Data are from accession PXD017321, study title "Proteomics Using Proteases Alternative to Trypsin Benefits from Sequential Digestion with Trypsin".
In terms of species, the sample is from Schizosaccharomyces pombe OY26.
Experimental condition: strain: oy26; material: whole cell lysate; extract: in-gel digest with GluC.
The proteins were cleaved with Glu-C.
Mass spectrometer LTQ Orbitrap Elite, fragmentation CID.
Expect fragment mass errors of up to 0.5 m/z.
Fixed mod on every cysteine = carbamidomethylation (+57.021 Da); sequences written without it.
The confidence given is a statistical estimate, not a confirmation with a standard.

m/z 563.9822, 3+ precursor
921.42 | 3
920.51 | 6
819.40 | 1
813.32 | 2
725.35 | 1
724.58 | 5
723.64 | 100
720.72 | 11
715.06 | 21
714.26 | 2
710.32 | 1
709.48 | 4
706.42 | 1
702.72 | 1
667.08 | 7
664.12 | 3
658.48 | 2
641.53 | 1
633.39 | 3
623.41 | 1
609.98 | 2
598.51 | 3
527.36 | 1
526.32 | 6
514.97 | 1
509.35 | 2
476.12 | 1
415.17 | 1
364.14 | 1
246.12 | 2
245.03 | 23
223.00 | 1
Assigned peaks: 245.03 -> y2 +PE | 664.12 -> y11^2 | 720.72 -> y12^2 +L | 633.39 -> b5 | 920.51 -> b7 +WT | 667.08 -> b11^2 | 723.64 -> b12^2 +I | 598.51 -> y10-H2O^2 | 921.42 -> b7 13C
Assignment: SYLLRWTKGLNIPE (0.99)
Modified residues: none; Calculated monoisotopic mass: 1688.9250 Da; Precursor error: -0.1 ppm; Explained intensity: 71%